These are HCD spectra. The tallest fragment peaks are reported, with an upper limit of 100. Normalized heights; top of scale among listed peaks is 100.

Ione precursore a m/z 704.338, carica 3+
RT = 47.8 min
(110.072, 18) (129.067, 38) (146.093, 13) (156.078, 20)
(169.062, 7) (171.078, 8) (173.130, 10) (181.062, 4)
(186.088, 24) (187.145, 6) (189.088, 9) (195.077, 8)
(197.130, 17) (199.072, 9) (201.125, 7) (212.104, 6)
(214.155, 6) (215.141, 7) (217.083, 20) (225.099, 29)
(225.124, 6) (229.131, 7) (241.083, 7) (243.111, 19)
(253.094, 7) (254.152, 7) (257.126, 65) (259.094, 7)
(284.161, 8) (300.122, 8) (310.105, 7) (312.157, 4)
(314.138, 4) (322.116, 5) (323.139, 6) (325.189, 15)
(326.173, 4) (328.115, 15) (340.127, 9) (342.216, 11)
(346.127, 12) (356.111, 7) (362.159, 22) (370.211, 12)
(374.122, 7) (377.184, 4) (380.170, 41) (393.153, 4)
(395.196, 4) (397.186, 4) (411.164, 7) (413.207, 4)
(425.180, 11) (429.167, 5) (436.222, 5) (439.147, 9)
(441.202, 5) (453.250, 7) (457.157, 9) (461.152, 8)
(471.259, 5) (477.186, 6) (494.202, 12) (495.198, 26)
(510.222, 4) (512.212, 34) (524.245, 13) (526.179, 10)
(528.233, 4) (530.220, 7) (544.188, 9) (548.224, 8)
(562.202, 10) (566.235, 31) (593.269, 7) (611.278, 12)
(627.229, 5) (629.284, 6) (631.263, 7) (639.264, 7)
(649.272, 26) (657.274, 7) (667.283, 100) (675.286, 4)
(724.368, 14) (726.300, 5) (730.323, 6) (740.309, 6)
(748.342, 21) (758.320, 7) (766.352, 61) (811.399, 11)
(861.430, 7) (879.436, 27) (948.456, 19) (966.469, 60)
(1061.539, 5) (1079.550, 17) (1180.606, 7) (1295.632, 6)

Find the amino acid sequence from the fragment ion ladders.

Precursor at m/z 704.338 and 3+, hence neutral mass 2109.992 Da.

y ladder (C-terminus first), start = water + proton (19.018):
y1 156.078: +137.060 = H
y2 243.111: +87.033 = S
y3 380.170: +137.059 = H
y4 495.198: +115.028 = D
y5 566.235: +71.037 = A
y6 667.283: +101.048 = T
y7 766.352: +99.069 = V
y8 879.436: +113.084 = L/I
y9 966.469: +87.033 = S
y10 1079.550: +113.081 = L/I
y11 1180.606: +101.056 = T
y12 1295.632: +115.026 = D
The whole peptide (MH+) lies 815.37 above the last y ion, matching a gap that this step does not resolve

b ladder, read from the N-terminal end, beginning with a proton (1.007):
b? 129.067: +128.060 = possibly Q, or A + G (order not shown)
b? 257.126: +128.059 = Q
b? 370.211: +113.085 = L/I
b? 471.259: +101.048 = T

Joining the ladders at b 471.259 and y 1295.632: 345.12 = a gap that this step does not resolve

Reading, N- to C-terminus: [128.060 Da]QLT[345.12 Da]DTLSLVTADHSH (unresolved stretches are given as masses). Any L could be I.

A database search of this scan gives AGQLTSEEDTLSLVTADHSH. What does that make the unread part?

128.060 = AG (calculated 128.059)
345.12 = SEE (calculated 345.117)
Whole peptide: calculated 2109.981 Da, measured 2109.992.

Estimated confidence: 99%
Annotation: y1 = 156.078 | y2 = 243.111 | y3 = 380.170 | y4 = 495.198 | y5 = 566.235 | y6 = 667.283 | y7 = 766.352 | y8 = 879.436 | y9 = 966.469 | y10 = 1079.550 | y11 = 1180.606 | y12 = 1295.632 | b2 = 129.067 | b3 = 257.126 | b4 = 370.211 | b5 = 471.259 | y2-18 = 225.099 | y3-18 = 362.159 | y4-18 = 477.186 | y5-18 = 548.224 | y6-18 = 649.272 | y7-18 = 748.342 | y8-18 = 861.430 | y9-18 = 948.456 | y10-18 = 1061.539 | b5-18 = 453.250 | a3 = 229.131 | a4 = 342.216 | int. TS-18 = 171.078 | int. LS-28 = 173.130 | int. GQ = 186.088 | int. LT-28 = 187.145 | int. TS = 189.088 | int. LT-18 = 197.130 | int. SE-18 = 199.072 | int. LS = 201.125 | int. LT = 215.141 | int. SE = 217.083 | int. EE-18 = 241.083 | int. DH = 253.094 | int. EE = 259.094 | int. DHS-18 = 322.116 | int. SEE-18 = 328.115 | int. DHS = 340.127 | int. SEE = 346.127 | int. EED-18 = 356.111 | int. EED = 374.122 | int. ADHS = 411.164 | int. TADH = 425.180 | int. SEED = 461.152 | imm(H) = 110.072